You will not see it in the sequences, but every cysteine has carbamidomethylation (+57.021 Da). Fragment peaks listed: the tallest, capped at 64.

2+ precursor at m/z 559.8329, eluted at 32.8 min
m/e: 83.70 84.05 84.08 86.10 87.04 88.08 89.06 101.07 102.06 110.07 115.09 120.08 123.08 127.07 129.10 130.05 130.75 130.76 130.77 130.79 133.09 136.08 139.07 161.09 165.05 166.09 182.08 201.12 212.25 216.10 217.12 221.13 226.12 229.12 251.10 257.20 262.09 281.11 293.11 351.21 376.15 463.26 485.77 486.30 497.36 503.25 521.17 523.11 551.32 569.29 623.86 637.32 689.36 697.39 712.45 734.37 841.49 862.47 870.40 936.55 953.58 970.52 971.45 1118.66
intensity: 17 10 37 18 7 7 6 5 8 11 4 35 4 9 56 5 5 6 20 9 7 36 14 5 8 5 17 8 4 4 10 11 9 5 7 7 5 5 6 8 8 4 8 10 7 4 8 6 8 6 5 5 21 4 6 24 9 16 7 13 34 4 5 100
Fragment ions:
166.09 → y1+ +F
281.11 → y2+ +D
637.32 → y5+ +KDL
734.37 → y6+ +P
862.47 → y7+ +K
257.20 → b2+ +KK
953.58 → b8+
936.55 → b8-NH3+
551.32 → parent-NH3++
1118.66 → parent+
569.29 → internal-PKDLD
84.08 → imm(K-NH3)
86.10 → imm(L/I)
120.08 → imm(F)
Rank 1: KKKPKDLDF
Estimated confidence: high, 99%
Mods: none | Monoisotopic mass: 1117.6495 Da | Mass error: +1.5 ppm | Share of listed intensity explained: 40% | Backbone bonds with an ion: 5 of 8 | Taxon: Homo sapiens | Precursor neutral mass: 1117.651 Da

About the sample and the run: The biological material was derived from Homo sapiens. The sample: strain: Fibro-iPSC; material: cells; treatment: interferon gamma; dose: 40 ng/mL; time: 72 hours; extract: MHC class I immunoprecipitation (W6/32). The workflow contained no protease digestion step. The instrument used was Q Exactive HF.